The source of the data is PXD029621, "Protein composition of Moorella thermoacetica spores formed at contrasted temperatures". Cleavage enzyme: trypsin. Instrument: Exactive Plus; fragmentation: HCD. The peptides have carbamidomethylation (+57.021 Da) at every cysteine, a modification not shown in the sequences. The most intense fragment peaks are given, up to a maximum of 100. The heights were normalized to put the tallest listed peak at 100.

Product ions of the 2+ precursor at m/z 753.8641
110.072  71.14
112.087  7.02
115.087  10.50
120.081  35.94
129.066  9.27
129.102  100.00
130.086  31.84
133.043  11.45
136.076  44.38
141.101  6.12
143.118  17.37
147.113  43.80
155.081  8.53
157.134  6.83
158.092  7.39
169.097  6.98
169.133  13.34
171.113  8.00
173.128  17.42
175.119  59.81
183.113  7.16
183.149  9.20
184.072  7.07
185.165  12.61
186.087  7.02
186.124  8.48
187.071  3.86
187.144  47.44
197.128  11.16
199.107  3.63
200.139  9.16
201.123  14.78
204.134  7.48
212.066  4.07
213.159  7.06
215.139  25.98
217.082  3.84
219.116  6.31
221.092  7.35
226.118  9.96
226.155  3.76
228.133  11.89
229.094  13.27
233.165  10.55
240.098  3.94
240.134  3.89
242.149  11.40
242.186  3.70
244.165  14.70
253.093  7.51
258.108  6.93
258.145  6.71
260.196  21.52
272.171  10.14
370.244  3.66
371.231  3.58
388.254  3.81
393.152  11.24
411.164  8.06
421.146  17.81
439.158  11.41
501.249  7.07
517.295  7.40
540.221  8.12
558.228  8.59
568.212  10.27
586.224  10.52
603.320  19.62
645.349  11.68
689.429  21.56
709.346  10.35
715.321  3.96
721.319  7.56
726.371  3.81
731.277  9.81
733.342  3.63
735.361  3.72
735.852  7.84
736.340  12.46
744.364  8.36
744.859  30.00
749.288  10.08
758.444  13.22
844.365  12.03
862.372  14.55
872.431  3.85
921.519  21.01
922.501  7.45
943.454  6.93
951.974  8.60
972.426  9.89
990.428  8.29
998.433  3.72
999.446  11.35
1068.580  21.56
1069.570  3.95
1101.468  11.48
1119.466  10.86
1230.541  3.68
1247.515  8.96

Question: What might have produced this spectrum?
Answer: EGDHFYLQEQIK (confidence 99%)

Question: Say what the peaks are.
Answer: {"y1+": 147.113, "y2+": 260.196, "y3+": 388.254, "y4+": 517.295, "y5+": 645.349, "y6+": 758.444, "y7+": 921.519, "y8+": 1068.580, "y9++": 603.320, "b2+": 187.071, "b4+": 439.158, "b5+": 586.224, "b6+": 749.288, "b7+": 862.372, "b8+": 990.428, "b9+": 1119.466, "b10+": 1247.515, "y1-H2O+": 129.102, "y1-NH3+": 130.086, "y2-H2O+": 242.186, "y3-H2O+": 370.244, "y3-NH3+": 371.231, "b4-H2O+": 421.146, "b5-H2O+": 568.212, "b6-H2O+": 731.277, "b7-H2O+": 844.365, "b8-H2O+": 972.426, "b9-H2O+": 1101.468, "a4+": 411.164, "a5+": 558.228, "p-H2O++": 744.859, "internal QE-H2O": 240.098, "internal LQ": 242.149, "internal DH": 253.093, "internal QE": 258.108, "immonium H": 110.072, "immonium F": 120.081, "immonium Y": 136.076}

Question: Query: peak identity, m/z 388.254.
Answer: The peak at m/z 388.254 is assigned to y3+, which represents the last 3 residues (QIK), charge 1+.

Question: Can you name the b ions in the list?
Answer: b2, b4, b5, b6, b7, b8, b9 and b10.

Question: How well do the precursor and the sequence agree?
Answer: Error in ppm: -0.9 (calculated m/z 753.8648).

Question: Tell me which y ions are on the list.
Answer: y1, y2, y3, y4, y5, y6, y7, y8 and y9.